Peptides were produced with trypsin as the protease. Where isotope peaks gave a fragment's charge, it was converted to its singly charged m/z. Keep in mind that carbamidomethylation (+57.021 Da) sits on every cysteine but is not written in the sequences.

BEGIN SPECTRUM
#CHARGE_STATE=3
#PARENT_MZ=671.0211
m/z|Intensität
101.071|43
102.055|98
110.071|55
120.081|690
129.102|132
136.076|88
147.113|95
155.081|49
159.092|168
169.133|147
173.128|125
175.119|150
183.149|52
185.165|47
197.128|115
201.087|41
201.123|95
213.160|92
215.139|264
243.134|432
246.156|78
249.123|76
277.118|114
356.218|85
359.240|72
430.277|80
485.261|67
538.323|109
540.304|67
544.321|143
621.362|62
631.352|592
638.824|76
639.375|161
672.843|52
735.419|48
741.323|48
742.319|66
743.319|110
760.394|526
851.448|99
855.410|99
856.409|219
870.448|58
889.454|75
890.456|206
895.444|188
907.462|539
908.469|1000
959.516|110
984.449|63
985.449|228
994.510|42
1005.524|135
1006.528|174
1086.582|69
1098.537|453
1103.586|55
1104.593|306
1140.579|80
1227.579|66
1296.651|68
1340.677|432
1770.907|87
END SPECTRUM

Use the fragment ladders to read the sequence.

A neutral mass of 2010.041 Da follows from the precursor at m/z 671.0211 with charge 3+.

Here is the y series, read from the C-terminus and starting from water plus a proton (19.018):
y1 175.119: +156.101 = R
y2 246.156: +71.037 = A
y3 359.240: +113.084 = L/I
y4 430.277: +71.037 = A
y5 544.321: +114.044 = N
y6 631.352: +87.031 = S
y7 760.394: +129.042 = E
y8 907.462: +147.068 = F
y9 1006.528: +99.066 = V
y10 1103.586: +97.058 = P
Taking the last y ion from MH+ leaves 907.46 = residues left unassigned

b fragments, read from the N-terminus, starting with one proton (1.007):
b2 197.128: +196.121 = a gap consistent with P + V
b(n) 538.323: +341.195 = residues left unassigned
b(n) 639.375: +101.052 = T
b(n) 851.448: +212.073 = a gap consistent with D + P
b(n) 908.469: +57.021 = G
b(n) 1005.524: +97.055 = P
b(n) 1104.593: +99.069 = V

Reading, N- to C-terminus: <gap 196.121><gap 341.195>T<gap 212.073>GPVFESNALAR (unresolved stretches are given as masses). Each L may be isoleucine.

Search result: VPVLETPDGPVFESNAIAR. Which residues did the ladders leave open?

196.121 Da is VP, whose residues add up to 196.121.
341.195 Da is VLE, whose residues add up to 341.195.
212.073 Da is PD, whose residues add up to 212.080.
Total: 2010.042 Da calculated, 2010.041 Da from the precursor.

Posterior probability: 0.99
Explained peaks: b9 at 908.469 | F immonium at 120.081 | y6 at 631.352 | y8 at 907.462 | y7 at 760.394 | int. LE at 243.134 | b11 at 1104.593 | int. LE-CO at 215.139 | b9-H2O at 890.456 | y9 at 1006.528 | b6 at 639.375 | y1 at 175.119 | a2 at 169.133 | y5 at 544.321 | b10 at 1005.524 | b2 at 197.128 | int. FE at 277.118 | b5 at 538.323 | b8 at 851.448 | E immonium at 102.055 | int. VL at 213.160 | y4 at 430.277 | y2 at 246.156 | int. FE-CO at 249.123 | y8-H2O at 889.454 | y3 at 359.240 | b11-H2O at 1086.582 | int. PVLET at 540.304 | b6-H2O at 621.362 | y10 at 1103.586 | int. GP at 155.081 | int. VL-CO at 185.165